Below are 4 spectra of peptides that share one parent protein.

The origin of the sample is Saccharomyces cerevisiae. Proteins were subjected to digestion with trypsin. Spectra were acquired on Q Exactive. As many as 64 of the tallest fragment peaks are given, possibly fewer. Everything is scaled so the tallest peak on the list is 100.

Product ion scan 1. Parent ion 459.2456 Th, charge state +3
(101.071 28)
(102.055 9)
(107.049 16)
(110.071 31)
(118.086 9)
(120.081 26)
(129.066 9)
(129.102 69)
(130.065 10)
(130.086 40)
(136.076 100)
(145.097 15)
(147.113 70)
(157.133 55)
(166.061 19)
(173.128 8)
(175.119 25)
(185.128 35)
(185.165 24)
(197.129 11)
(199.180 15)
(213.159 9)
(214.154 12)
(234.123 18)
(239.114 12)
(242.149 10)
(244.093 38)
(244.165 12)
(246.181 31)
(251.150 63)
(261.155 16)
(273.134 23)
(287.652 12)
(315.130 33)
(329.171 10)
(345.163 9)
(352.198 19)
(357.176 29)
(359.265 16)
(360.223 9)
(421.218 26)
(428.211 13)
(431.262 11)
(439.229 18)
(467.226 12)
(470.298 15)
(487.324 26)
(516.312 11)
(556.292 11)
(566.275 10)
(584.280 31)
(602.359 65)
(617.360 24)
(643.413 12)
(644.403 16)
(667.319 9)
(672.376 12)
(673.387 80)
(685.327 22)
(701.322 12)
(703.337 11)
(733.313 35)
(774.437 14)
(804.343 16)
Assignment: IHTSYTADQLVK - firm, 99%
Peak identities:
101.071: imm(Q)
110.071: imm(H)
129.102: y(1)-H2O
130.086: y(1)-NH3
136.076: imm(Y)
147.113: y(1)
185.165: internal LV-CO
213.159: internal LV
214.154: internal QL-CO
239.114: internal HT
242.149: internal QL
244.093: internal DQ
244.165: y(4)²⁺
246.181: y(2)
251.150: b(2)
315.130: internal ADQ
352.198: b(3)
357.176: internal DQL
359.265: y(3)
421.218: b(4)-H2O
428.211: internal ADQL
439.229: b(4)
470.298: y(4)-NH3
487.324: y(4)
584.280: b(5)-H2O
673.387: y(6)
685.327: b(6)-H2O
703.337: b(6)
774.437: y(7)

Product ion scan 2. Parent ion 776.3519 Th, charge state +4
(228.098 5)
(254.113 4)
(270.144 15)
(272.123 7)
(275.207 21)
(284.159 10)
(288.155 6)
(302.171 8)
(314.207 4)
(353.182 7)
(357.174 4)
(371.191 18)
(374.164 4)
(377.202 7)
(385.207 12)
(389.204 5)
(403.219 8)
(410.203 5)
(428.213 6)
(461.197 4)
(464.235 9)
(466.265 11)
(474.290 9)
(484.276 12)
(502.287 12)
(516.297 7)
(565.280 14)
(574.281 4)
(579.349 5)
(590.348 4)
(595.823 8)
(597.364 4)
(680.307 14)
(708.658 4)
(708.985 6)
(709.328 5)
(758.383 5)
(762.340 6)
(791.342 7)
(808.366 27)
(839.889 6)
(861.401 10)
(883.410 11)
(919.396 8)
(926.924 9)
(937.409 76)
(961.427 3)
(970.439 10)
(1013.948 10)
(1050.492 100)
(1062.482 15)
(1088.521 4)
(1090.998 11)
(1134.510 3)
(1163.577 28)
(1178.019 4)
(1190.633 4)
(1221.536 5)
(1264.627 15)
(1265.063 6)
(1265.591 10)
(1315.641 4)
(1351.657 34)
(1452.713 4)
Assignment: SLSSAQSSSSGPSSSSEEDDSRDIESLDKK - firm, 99%
Peak identities:
254.113: internal PSS-H2O
270.144: b(3)-H2O
272.123: internal PSS
275.207: y(2)
288.155: b(3)
357.174: b(4)-H2O
374.164: internal SSAQ
428.213: b(5)-H2O
574.281: b(6)
590.348: y(5)
595.823: y(10)²⁺
708.658: y(19)³⁺
839.889: y(14)²⁺
883.410: y(15)²⁺
926.924: y(16)²⁺
961.427: b(11)-H2O
970.439: y(17)²⁺
1013.948: y(18)²⁺
1062.482: y(19)²⁺
1090.998: y(20)²⁺
1134.510: y(21)²⁺
1178.019: y(22)²⁺
1190.633: y(10)
1221.536: y(23)²⁺
1265.063: y(24)²⁺

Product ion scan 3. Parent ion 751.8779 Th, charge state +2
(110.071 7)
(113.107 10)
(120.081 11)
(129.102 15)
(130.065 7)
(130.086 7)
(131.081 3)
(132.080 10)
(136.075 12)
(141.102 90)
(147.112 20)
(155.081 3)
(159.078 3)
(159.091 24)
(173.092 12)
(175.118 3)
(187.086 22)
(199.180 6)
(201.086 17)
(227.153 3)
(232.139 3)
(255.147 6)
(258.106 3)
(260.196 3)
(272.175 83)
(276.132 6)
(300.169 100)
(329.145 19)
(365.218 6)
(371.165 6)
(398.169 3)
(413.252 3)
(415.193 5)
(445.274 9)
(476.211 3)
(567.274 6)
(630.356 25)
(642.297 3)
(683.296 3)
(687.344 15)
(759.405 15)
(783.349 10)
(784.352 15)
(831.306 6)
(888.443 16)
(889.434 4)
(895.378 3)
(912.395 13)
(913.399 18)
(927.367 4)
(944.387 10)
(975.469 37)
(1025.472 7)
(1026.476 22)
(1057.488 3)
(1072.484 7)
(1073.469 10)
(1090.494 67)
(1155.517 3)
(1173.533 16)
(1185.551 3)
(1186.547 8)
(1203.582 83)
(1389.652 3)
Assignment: IWLDSEEGQNAIK - firm, 99%
Peak identities:
129.102: y(1)-H2O
130.086: y(1)-NH3
147.112: y(1)
159.091: imm(W)
260.196: y(2)
272.175: a(2)
300.169: b(2)
371.165: internal GQNA
413.252: b(3)
415.193: internal WLD
445.274: y(4)
630.356: y(6)
759.405: y(7)
888.443: y(8)
912.395: b(8)-H2O
975.469: y(9)
1072.484: y(10)-H2O
1073.469: y(10)-NH3
1090.494: y(10)
1186.547: y(11)-NH3
1203.582: y(11)
1389.652: y(12)
Probably co-isolated: AEQFLETDSDFAK (2+, m/z 750.85): b(2) 201.086, b(3) 329.145, y(3) 365.218, b(4) 476.211, y(5) 567.274, y(7) 783.349, y(9) 1025.472

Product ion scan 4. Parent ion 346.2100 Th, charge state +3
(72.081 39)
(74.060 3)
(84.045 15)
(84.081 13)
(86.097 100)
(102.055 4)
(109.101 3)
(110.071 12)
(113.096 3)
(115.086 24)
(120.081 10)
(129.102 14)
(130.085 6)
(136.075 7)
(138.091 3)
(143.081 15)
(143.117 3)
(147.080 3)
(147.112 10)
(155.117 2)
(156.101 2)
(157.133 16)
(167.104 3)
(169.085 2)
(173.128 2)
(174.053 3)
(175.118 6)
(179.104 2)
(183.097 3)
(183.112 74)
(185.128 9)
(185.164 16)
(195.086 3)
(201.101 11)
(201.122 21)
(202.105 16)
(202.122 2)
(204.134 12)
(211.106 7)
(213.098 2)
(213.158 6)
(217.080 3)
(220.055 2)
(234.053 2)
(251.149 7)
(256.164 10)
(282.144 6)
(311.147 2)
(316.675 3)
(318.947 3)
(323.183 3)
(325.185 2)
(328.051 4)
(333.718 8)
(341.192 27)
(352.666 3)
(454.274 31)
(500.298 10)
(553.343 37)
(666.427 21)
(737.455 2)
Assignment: EVAALVIHGK - firm, 99%
Peak identities:
72.081: imm(V)
74.060: y(1)²⁺
84.045: imm(E-H2O)
84.081: imm(K-NH3)
86.097: imm(L/I)
102.055: a(1)
110.071: imm(H)
115.086: internal AA-CO
129.102: y(1)-H2O
130.085: y(1)-NH3
143.081: internal AA
147.112: y(1)
157.133: internal AL-CO
185.128: internal AL
185.164: internal LV-CO
195.086: internal HG
201.122: a(2)
204.134: y(2)
211.106: b(2)-H2O
213.158: internal LV
251.149: internal IH
256.164: internal AAL
282.144: b(3)-H2O
323.183: y(3)-H2O
333.718: y(6)²⁺
341.192: y(3)
454.274: y(4)
553.343: y(5)
666.427: y(6)

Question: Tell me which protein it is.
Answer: 3-hydroxy-3-methylglutaryl-coenzyme A reductase 1 (HMG1, P12683).

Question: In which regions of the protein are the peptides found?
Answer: IHTSYTADQLVK (524-535), SLSSAQSSSSGPSSSSEEDDSRDIESLDKK (568-597), EVAALVIHGK (620-629), IWLDSEEGQNAIK (762-774).

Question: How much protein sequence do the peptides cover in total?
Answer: 65 of the 1054 residues, or 6%.